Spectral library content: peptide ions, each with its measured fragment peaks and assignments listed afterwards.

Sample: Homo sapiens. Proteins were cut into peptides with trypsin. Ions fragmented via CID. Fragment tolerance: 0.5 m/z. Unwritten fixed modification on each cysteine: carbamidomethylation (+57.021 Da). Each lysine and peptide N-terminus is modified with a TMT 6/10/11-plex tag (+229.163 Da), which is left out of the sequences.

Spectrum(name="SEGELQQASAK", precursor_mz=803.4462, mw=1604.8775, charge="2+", peak_list=[
    (376.3, 36, "y1+"),
    (446.2, 34, "b2+"),
    (447.3, 31),
    (534.4, 52, "y3+"),
    (604.3, 21, "a4+"),
    (605.4, 60, "y4+"),
    (632.3, 58, "b4+"),
    (716.4, 23, "y5-NH3+"),
    (717.6, 18),
    (733.5, 46, "y5+"),
    (745.4, 35, "b5+"),
    (753.6, 18),
    (771.4, 100),
    (779.7, 35),
    (780.5, 68),
    (785.6, 50),
    (794.3, 58),
    (794.9, 62, "parent-H2O++"),
    (844.5, 23, "y6-NH3+"),
    (852.5, 21),
    (861.5, 29, "y6+"),
    (873.5, 68, "b6+"),
    (874.6, 17, "b6+ isotope"),
    (890.3, 19),
    (974.6, 65, "y7+"),
    (1001.5, 58, "b7+"),
    (1002.5, 22, "b7+ isotope"),
    (1072.5, 54, "b8+"),
    (1073.5, 21, "b8+ isotope"),
    (1159.6, 25, "b9+"),
    (1160.7, 68, "y9+"),
    (1161.8, 20, "y9+ isotope"),
    (1230.8, 26, "b10+"),
    (1289.8, 19, "y10+"),
    (1376.8, 32),
    (1447.8, 22),
    (1448.8, 69),
    (1449.8, 51),
    (1450.9, 48),
    (1451.9, 27)
])
Conf.: 99%